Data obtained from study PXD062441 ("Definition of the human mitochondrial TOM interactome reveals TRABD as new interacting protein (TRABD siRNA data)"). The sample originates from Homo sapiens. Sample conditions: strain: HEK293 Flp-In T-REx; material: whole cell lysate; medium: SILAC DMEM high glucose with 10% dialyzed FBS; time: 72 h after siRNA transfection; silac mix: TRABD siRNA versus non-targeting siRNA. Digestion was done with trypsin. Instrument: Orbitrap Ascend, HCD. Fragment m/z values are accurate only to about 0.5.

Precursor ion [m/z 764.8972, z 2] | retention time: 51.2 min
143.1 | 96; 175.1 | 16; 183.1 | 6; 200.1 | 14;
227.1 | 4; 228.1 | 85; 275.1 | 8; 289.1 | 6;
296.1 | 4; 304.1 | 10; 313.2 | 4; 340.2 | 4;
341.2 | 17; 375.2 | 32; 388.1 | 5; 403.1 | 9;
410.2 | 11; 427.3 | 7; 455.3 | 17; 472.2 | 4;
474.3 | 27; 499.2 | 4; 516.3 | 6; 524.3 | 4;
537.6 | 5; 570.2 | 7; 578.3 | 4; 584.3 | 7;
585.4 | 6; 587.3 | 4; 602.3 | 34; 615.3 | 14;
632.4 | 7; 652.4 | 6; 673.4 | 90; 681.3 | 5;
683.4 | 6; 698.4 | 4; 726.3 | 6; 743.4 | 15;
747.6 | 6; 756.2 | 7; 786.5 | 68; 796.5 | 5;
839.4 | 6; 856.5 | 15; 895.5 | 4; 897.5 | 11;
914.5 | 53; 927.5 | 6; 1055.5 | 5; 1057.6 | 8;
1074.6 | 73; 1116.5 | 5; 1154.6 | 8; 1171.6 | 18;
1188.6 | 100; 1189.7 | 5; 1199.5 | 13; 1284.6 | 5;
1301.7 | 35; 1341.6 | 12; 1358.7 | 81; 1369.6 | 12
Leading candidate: [Carbamidomethyl]-IGLNC[Carbamidomethyl]QLAQVAER
Certainty: strong, 85%
Lower-ranked matches: none
Modified residues: carbamidomethylation on the N-terminus and carbamidomethylation on C5
Molecular formula: C63H109N21O21S
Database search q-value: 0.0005
From protein: Beta-galactosidase (lacZ, P00722)
Position in protein: 883-895
Observed mass: 1527.780 Da
Residues whose order the peaks leave open: none
Peak identities:
m/z 143.1: a1
m/z 175.1: y1
m/z 200.1: a2
m/z 228.1: b2
m/z 304.1: y2
m/z 313.2: a3
m/z 341.2: b3
m/z 375.2: y3
m/z 427.3: a4
m/z 455.3: b4
m/z 474.3: y4
m/z 584.3: y5-H2O
m/z 587.3: a5
m/z 602.3: y5
m/z 615.3: b5
m/z 673.4: y6
m/z 726.3: b6-NH3
m/z 743.4: b6
m/z 786.5: y7
m/z 839.4: b7-NH3
m/z 856.5: b7
m/z 897.5: y8-NH3
m/z 914.5: y8
m/z 927.5: b8
m/z 1055.5: b9
m/z 1057.6: y9-NH3
m/z 1074.6: y9
m/z 1154.6: b10
m/z 1171.6: y10-NH3
m/z 1188.6: y10
m/z 1189.7: y10 M+1
m/z 1284.6: y11-NH3
m/z 1301.7: y11
m/z 1341.6: y12-NH3
m/z 1358.7: y12